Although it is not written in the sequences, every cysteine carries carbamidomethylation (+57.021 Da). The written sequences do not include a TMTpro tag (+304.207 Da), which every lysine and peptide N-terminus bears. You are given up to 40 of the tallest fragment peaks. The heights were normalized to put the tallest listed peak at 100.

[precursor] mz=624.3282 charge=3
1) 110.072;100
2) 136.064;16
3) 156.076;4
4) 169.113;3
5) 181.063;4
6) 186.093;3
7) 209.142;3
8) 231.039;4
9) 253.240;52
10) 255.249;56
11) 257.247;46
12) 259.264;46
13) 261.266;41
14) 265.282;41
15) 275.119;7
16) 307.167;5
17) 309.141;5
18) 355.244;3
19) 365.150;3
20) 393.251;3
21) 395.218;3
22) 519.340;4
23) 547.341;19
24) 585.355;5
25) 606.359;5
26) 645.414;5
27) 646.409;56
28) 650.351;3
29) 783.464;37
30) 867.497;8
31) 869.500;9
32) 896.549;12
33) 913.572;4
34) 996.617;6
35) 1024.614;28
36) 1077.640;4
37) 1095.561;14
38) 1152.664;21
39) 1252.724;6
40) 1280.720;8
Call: EIVHIQAGQCGNQI - 0.50; EIVHLQAGQCGNQI - 0.50
Leucine and isoleucine cannot be told apart here.
Measured neutral mass: 1869.963 Da
Ions assigned for the leading candidate:
110.072 → imm. H
519.340 → a2
547.341 → b2
646.409 → b3
783.464 → b4
896.549 → b5
996.617 → a6
1024.614 → b6
1077.640 → b7-H2O
1152.664 → b8
1252.724 → a9
1280.720 → b9

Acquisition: Source organism: Cricetulus griseus. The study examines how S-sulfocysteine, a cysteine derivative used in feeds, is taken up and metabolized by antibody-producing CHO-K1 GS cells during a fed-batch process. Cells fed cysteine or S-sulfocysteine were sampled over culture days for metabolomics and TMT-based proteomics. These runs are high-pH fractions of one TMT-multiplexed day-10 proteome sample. The proteins underwent trypsin digestion. For these measurements the instrument was timsTOF Pro.